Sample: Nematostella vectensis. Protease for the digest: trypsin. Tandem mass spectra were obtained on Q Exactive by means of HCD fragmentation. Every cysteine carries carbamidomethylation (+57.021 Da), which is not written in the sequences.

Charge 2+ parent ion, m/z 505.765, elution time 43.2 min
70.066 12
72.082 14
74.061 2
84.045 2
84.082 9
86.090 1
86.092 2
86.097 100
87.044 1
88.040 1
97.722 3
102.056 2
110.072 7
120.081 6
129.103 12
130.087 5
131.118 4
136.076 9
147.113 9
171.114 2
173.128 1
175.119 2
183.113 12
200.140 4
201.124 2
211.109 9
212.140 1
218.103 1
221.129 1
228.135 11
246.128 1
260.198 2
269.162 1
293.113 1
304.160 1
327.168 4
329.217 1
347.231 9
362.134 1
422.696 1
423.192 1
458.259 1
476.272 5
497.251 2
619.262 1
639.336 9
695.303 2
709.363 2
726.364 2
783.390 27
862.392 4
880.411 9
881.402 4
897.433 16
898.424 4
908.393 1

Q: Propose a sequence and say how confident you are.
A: LNGSYESLK (99%)

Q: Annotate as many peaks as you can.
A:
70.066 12 none
72.082 14 none
74.061 2 none
84.045 2 immonium E-H2O
84.082 9 immonium K-NH3
86.090 1 none
86.092 2 none
86.097 100 immonium L/I
87.044 1 none
88.040 1 none
97.722 3 none
102.056 2 immonium E
110.072 7 none
120.081 6 none
129.103 12 y1-H2O
130.087 5 y1-NH3
131.118 4 none
136.076 9 immonium Y
147.113 9 y1
171.114 2 none
173.128 1 int(SL-CO)
175.119 2 none
183.113 12 int(SL-H2O)
200.140 4 a2
201.124 2 int(SL)
211.109 9 b2-NH3
212.140 1 none
218.103 1 none
221.129 1 none
228.135 11 b2
246.128 1 none
260.198 2 y2
269.162 1 none
293.113 1 int(YE)
304.160 1 none
327.168 4 none
329.217 1 y3-H2O
347.231 9 y3
362.134 1 none
422.696 1 none
423.192 1 none
458.259 1 y4-H2O
476.272 5 y4
497.251 2 parent-NH3++
619.262 1 none
639.336 9 y5
695.303 2 none
709.363 2 none
726.364 2 y6
783.390 27 y7
862.392 4 none
880.411 9 y8-NH3
881.402 4 none
897.433 16 y8
898.424 4 none
908.393 1 none

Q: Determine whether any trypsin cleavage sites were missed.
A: None present.

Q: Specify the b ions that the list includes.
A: b2.

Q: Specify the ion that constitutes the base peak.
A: At m/z 86.097: immonium L/I, corresponding to the immonium ion of leucine or isoleucine.